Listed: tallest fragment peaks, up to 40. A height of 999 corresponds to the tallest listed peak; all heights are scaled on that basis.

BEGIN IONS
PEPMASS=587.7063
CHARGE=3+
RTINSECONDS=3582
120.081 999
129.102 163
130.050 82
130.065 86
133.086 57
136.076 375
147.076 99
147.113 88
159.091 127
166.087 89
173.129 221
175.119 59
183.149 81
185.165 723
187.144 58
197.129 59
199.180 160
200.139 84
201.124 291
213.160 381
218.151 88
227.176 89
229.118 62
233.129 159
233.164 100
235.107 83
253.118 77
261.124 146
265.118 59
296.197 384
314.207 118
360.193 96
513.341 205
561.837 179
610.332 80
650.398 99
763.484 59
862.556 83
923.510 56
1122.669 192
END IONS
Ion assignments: 129.102 = y(1)-H2O | 136.076 = immonium Y | 147.113 = y(1) | 185.165 = a(2) | 197.129 = int(PV) | 199.180 = int(LL-CO) | 200.139 = y(2)-H2O | 201.124 = y(2)-NH3 | 213.160 = b(2) | 218.151 = y(2) | 227.176 = int(LL) | 233.129 = int(PY-CO) | 261.124 = int(PY) | 296.197 = int(PVV) | 314.207 = int(ISL) | 360.193 = int(PYV) | 513.341 = y(5) | 561.837 = y(10)²⁺ | 610.332 = int(PYVLH) | 650.398 = y(6) | 763.484 = y(7) | 862.556 = y(8) | 1122.669 = y(10)
Sequences that fit:
* LVISLLPYVLHPVVAK (very strong, 99%)
Modifications: none
Formula: C87H145N19O19
Precursor mass error: +0.4 ppm
Intensity explained: 64%
Cleavages seen: 8 of 15
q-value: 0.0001
Species: Mus musculus
Cleavage: one end was not made by the enzyme

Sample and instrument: The sample is from Mus musculus. The study examines how loss of complex I subunit NDUFS4, in a mouse model of Leigh syndrome, affects complex I structure, assembly and function. This dataset gives label-free relative quantification of proteins in kidney mitochondrial membranes from wild-type and ndufs4 knockout littermates, with repeated injections of one sample per genotype. The sample: material: kidney mitochondrial membranes; genotype: Ndufs4 knockout (-/-); health: Leigh syndrome model; time: age 4-5 weeks. Proteins were digested with trypsin. The peptide ions were fragmented by HCD; the mass spectrometer was Q Exactive HF.